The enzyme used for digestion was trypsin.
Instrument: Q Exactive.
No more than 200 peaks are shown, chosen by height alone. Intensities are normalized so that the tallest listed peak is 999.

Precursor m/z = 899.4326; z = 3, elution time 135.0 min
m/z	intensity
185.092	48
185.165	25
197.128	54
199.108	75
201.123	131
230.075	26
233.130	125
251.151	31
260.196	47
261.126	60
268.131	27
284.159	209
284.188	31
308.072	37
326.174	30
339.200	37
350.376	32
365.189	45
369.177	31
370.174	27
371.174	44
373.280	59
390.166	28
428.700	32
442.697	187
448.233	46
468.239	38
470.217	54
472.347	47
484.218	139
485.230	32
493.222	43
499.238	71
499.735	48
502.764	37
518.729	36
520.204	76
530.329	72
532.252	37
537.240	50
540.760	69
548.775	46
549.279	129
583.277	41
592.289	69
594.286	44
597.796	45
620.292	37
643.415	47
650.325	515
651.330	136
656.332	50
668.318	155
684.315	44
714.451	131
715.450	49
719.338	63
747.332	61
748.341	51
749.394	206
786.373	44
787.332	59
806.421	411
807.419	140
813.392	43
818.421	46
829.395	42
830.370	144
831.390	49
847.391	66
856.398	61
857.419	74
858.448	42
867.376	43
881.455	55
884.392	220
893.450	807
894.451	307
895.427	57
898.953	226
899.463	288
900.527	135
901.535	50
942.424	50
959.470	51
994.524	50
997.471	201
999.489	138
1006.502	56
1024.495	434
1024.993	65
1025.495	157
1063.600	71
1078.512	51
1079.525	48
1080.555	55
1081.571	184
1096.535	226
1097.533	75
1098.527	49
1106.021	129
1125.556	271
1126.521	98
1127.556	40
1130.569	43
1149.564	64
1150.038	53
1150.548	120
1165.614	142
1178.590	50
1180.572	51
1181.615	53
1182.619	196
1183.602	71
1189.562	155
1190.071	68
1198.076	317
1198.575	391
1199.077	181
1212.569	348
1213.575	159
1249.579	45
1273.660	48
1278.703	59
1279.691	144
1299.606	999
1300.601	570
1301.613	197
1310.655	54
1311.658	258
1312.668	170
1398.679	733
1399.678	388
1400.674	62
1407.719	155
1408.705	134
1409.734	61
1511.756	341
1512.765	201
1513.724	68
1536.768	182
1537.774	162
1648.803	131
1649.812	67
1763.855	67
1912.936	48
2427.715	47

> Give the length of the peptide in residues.
25 residues long.

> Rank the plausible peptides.
  LSTPSYGDLNHLVSSTMSGVTTC(+57.02)LR (confidence 90%)

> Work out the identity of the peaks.
  185.092 internal PS
  199.108 internal TP
  201.123 b2
  251.151 internal HL
  284.159 b3-H2O
  448.233 y3
  468.239 b5-H2O
  520.204 internal PSYGD
  532.252 y4-NH3
  549.279 y4
  597.796 y11-H2O^2
  650.325 y5
  651.330 y5 13C
  749.394 y6
  786.373 b15^2
  806.421 y7
  807.419 y7 13C
  893.450 y8
  894.451 y8 13C
  1024.495 y9
  1025.495 y9 13C
  1106.021 y20^2
  1125.556 y10
  1149.564 y21^2
  1189.562 y22-NH3^2
  1190.071 y22-NH3^2 13C
  1198.076 y22^2
  1198.575 y22^2 13C
  1199.077 y22^2 13C2
  1212.569 y11
  1213.575 y11 13C
  1299.606 y12
  1300.601 y12 13C
  1301.613 y12 13C2
  1398.679 y13
  1399.678 y13 13C
  1400.674 y13 13C2
  1511.756 y14
  1512.765 y14 13C
  1648.803 y15
  1649.812 y15 13C

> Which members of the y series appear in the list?
y3, y4, y5, y6, y7, y8, y9, y10, y11, y12, y13, y14, y15, y20, y21 and y22.

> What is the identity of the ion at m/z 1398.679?
The annotation at m/z 1398.679 is y13, which stands for the last 13 residues (VSSTMSGVTTCLR), charge 1+.

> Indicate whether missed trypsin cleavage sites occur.
None present.

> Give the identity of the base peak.
The peak at m/z 1299.606 is the ion y12, which here means the last 12 residues (SSTMSGVTTCLR), charge 1+.